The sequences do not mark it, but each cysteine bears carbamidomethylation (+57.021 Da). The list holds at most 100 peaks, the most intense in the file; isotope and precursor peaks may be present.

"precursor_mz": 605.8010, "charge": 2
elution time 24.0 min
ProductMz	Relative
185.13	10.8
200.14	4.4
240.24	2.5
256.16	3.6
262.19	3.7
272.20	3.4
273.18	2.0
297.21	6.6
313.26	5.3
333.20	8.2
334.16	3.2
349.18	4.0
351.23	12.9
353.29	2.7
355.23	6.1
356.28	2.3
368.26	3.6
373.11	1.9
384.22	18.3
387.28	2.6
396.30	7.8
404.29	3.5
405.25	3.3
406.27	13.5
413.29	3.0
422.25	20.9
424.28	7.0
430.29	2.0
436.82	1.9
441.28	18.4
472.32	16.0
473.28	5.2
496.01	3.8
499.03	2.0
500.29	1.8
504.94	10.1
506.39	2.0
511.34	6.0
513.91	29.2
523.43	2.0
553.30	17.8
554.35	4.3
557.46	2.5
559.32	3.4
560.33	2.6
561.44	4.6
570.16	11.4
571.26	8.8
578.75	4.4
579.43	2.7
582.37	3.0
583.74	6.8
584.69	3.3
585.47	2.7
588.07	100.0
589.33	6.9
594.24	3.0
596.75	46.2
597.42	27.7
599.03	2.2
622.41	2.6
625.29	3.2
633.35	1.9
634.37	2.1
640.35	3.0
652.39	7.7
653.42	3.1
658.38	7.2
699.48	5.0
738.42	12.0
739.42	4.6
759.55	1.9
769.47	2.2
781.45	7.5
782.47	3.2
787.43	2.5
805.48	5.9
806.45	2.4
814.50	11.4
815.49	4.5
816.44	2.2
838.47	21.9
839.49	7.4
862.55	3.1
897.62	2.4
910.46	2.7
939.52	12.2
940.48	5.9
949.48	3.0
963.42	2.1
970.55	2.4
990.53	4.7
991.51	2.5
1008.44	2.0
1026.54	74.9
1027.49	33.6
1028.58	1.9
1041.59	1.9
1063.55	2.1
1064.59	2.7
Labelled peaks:
- y2 +DK, 262.19
- y3 +S, 349.18
- y4 +G, 406.27
- y5 +F, 553.30
- y6 +V, 652.39
- y7 +E, 781.45
- y8 +G, 838.47
- y9 +T, 939.52
- y10 +S, 1026.54
- y10++, 513.91
- b2 +AI, 185.13
- b3 +S, 272.20
- b5 +TG, 430.29
- b6 +E, 559.32
- b7 +V, 658.38
- b8 +F, 805.48
- b9 +G, 862.55
- b10 +S, 949.48
- b11 +D, 1064.59
- y6-H2O, 634.37
- y10-H2O++, 504.94
- b4-H2O, 355.23
- b7-H2O, 640.35
- b8-H2O, 787.43
- prec-H2O++, 596.75
- y5 M+1, 554.35
- y6 M+1, 653.42
- y7 M+1, 782.47
- b8 M+1, 806.45
- y8 M+1, 839.49
- y9 M+1, 940.48
- y10 M+1, 1027.49
Leading candidate: AISTGEVFGSDK
Assignment confidence: 99%
Modifications: none | Formula: C52H83N13O20 | Error: -0.2 ppm | Matched intensity: 44% | Bonds covered: 10 of 11 | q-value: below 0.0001 | Residues whose order the peaks leave open: A1-I2

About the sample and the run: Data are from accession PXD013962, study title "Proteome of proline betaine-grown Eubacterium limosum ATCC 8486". Organism: Eubacterium limosum. Sample conditions: strain: ATCC 8486; material: cells; medium: defined medium with 50 mM proline betaine; treatment: growth substrate proline betaine. The proteins were cleaved with trypsin. Measured on Orbitrap Fusion. Expect fragment mass errors of up to 0.5 m/z.